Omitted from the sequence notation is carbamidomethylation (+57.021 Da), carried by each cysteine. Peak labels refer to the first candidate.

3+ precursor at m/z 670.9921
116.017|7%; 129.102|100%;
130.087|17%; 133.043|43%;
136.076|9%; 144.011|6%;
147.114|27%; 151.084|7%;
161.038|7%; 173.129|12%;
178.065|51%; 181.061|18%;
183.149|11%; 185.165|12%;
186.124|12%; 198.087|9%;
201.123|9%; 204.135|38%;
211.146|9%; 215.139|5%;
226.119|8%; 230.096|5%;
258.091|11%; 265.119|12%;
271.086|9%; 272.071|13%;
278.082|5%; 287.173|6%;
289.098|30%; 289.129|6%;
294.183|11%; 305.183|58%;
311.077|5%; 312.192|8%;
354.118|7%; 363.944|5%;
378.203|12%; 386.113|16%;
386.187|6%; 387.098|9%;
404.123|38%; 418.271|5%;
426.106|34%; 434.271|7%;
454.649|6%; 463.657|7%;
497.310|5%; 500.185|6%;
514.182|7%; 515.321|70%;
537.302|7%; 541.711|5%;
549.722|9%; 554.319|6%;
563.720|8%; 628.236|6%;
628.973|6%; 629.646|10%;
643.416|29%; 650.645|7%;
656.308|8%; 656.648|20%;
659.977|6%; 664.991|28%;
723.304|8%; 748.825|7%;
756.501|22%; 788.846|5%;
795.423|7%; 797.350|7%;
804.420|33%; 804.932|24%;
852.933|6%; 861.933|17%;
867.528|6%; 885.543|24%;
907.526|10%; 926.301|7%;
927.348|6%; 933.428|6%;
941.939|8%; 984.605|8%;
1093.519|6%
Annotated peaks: {"147.114": "y1", "204.135": "y2", "305.183": "y3", "418.271": "y4", "515.321": "y5", "643.416": "y6", "756.501": "y7", "885.543": "y8", "984.605": "y9", "804.420": "y14 2+", "861.933": "y15 2+", "289.098": "b2", "404.123": "b3", "926.301": "b7", "463.657": "b7 2+", "514.182": "b8 2+", "563.720": "b9 2+", "628.236": "b10 2+", "748.825": "b12 2+", "797.350": "b13 2+", "129.102": "y1-H2O", "130.087": "y1-NH3", "186.124": "y2-H2O", "287.173": "y3-H2O", "201.123": "y4-NH3 2+", "497.310": "y5-H2O", "867.528": "y8-H2O", "434.271": "y8-H2O 2+", "795.423": "y14-H2O 2+", "852.933": "y15-H2O 2+", "271.086": "b2-H2O", "272.071": "b2-NH3", "386.113": "b3-H2O", "387.098": "b3-NH3", "454.649": "b7-H2O 2+", "788.846": "b13-NH3 2+", "133.043": "a1", "664.991": "p-H2O 3+", "183.149": "PI-CO internal", "211.146": "PI internal", "215.139": "IT internal", "230.096": "PC-CO internal", "258.091": "PC internal", "294.183": "PIT-H2O internal", "312.192": "PIT internal", "386.187": "PCK internal"}
Proposed peptide: CQDPCKDTVEIKPITGK with a sodium ion in place of a proton (+21.982 Da); the site is not settled
Certainty: 90%
Protein's organism: Salmo salar

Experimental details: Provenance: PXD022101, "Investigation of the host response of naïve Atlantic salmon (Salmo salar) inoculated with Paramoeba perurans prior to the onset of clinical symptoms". Organism of origin: Salmo salar. The sample: material: blood serum. Proteolysis: trypsin. Instrument and fragmentation method: Q Exactive, HCD.